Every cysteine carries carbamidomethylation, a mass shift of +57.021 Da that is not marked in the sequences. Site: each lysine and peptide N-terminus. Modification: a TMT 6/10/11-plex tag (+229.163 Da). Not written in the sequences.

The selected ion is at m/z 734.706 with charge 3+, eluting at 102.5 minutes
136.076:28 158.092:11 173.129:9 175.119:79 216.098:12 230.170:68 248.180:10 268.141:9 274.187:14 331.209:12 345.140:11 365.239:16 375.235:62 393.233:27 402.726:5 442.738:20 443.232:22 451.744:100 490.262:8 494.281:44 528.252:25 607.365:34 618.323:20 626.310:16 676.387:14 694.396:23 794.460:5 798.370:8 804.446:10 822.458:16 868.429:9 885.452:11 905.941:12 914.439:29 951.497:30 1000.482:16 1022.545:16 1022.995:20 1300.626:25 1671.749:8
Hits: {"YTISQEAYDQRQDTVR": "99%"}
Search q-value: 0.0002
Protein: Tubulin-folding cofactor B (TBCB, Q99426)
Position in protein: 107-122
Taxon: Homo sapiens
Observed mass: 2201.096 Da
Ion assignments:
175.119  y1
274.187  y2
375.235  y3
490.262  y4
618.323  y5
451.744  y7^2
626.310  y10^2
798.370  y13^2
393.233  b1
494.281  b2
607.365  b3
694.396  b4
822.458  b5
951.497  b6
1300.626  b9
914.439  b13^2
158.092  y1-NH3
885.452  y7-NH3
442.738  y7-H2O^2
443.232  y7-NH3^2
1000.482  y8-NH3
676.387  b4-H2O
804.446  b5-H2O
365.239  a1
794.460  a5
216.098  int(SQ)
345.140  int(SQE)
528.252  int(DQRQ)
136.076  imm(Y)
230.170  whole tag

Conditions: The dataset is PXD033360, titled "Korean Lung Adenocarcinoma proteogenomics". The sample was sourced from Homo sapiens. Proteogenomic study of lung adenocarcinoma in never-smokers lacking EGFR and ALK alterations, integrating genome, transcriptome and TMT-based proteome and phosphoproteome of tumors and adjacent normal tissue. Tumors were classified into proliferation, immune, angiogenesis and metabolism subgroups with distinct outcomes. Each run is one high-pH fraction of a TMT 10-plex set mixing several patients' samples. Sample conditions: material: lung tissue; clinical group: never-smoker lung adenocarcinoma without EGFR or ALK alteration; extract: tryptic peptides, high-pH reversed-phase fraction, global proteome; fraction: 3. The proteins underwent trypsin digestion. Instrument and fragmentation method: Q Exactive, HCD.